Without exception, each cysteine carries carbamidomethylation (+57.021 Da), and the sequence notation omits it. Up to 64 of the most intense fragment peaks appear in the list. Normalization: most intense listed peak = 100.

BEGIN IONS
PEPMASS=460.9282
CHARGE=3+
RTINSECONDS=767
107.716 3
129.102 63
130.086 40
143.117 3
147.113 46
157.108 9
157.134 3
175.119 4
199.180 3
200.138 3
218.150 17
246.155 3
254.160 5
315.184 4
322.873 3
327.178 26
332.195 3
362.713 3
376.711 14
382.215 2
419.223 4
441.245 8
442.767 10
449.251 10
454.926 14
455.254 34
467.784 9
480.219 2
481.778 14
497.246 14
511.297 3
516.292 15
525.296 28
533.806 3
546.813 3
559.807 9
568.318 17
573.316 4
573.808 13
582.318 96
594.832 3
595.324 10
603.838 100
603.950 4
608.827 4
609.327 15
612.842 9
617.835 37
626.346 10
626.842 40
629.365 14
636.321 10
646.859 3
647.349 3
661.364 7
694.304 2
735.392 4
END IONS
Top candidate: RPQDRVPLSNAK, 99%
Monoisotopic mass: 1379.7633 Da
Bonds covered: 10 of 11
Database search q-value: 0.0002
Protein: Aconitate hydratase A (acnA, Q0RP21)
Species: Frankia alni
Annotation: {"129.102": "y1-H2O", "130.086": "y1-NH3", "147.113": "y1", "200.138": "y2-H2O", "218.150": "y2", "254.160": "b2", "315.184": "y6(2+)", "327.178": "b5(2+)", "332.195": "y3", "376.711": "b6(2+)", "382.215": "b3", "419.223": "y4", "442.767": "y8(2+)", "454.926": "prec-H2O(3+)", "455.254": "prec-NH3(3+)", "480.219": "b4-NH3", "481.778": "b8(2+)", "497.246": "b4", "516.292": "b9-H2O(2+)", "525.296": "b9(2+)", "573.316": "b10-H2O(2+)", "573.808": "b10-NH3(2+)", "582.318": "b10(2+)", "603.838": "y11-H2O(2+)", "608.827": "b11-H2O(2+)", "609.327": "b11-NH3(2+)", "612.842": "y11(2+)", "617.835": "b11(2+)", "629.365": "y6", "636.321": "b5-NH3", "735.392": "b6-NH3"}

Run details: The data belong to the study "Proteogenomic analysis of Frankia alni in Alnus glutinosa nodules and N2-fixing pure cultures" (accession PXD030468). Material from Frankia alni was analysed. Digested with trypsin. MS used: Q Exactive HF.